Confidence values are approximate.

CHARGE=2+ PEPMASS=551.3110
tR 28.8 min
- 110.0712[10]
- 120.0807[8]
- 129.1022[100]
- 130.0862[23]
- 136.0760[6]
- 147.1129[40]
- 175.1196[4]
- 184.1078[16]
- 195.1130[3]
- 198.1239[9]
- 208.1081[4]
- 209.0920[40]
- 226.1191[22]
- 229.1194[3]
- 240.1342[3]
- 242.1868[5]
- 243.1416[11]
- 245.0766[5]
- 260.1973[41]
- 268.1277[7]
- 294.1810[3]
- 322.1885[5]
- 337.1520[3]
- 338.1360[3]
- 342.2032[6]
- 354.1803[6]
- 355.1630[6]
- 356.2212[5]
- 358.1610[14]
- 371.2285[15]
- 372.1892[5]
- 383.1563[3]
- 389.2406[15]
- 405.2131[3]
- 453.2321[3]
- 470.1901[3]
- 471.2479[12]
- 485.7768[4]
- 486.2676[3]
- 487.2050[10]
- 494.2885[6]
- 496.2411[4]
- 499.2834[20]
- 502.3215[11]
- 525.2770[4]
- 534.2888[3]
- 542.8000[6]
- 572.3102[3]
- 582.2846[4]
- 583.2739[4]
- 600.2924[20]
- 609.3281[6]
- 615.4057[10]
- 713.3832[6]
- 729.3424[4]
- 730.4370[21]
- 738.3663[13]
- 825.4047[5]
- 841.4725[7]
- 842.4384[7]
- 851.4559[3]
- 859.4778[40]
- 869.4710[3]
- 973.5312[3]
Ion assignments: {"y1 +K": 147.1129, "y2 +L": 260.1973, "y3 +E": 389.2406, "y4 +I": 502.3215, "y5 +I": 615.4057, "y6 +D": 730.4370, "y7 +E": 859.4778, "y8++ +K": 494.2885, "b2 +NK": 243.1416, "b3 +E": 372.1892, "b4 +D": 487.2050, "b5 +I": 600.2924, "b6 +I": 713.3832, "b7 +E": 842.4384, "y1-H2O": 129.1022, "y1-NH3": 130.0862, "y2-H2O": 242.1868, "y3-H2O": 371.2285, "y7-H2O": 841.4725, "y8-NH3++": 485.7768, "b2-NH3": 226.1191, "b3-H2O": 354.1803, "b3-NH3": 355.1630, "b4-NH3": 470.1901, "b5-H2O": 582.2846, "b5-NH3": 583.2739, "b7-NH3": 825.4047, "prec-NH3++": 542.8000, "int(DI)": 229.1194, "int(ED)": 245.0766, "int(DII)": 342.2032, "int(IIE)": 356.2212, "int(EDI)": 358.1610, "int(EDII)": 471.2479}
Candidate: NKEDIIELK
Est. probability: 99%
Modifications: none
Chemical formula: C48H84N12O17
Monoisotopic mass: 1100.6077 Da
Mass error: -0.3 ppm
Matched intensity: 71%
Backbone bonds with an ion: 8 of 8
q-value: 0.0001
Taxon: Homo sapiens
Neutral mass: 1100.607 Da
Order not shown by the fragments: none

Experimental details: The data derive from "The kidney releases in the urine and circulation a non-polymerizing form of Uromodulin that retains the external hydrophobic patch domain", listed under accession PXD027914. Material from Homo sapiens was analysed. The peptides come from proteins digested with trypsin. Fragmentation: HCD.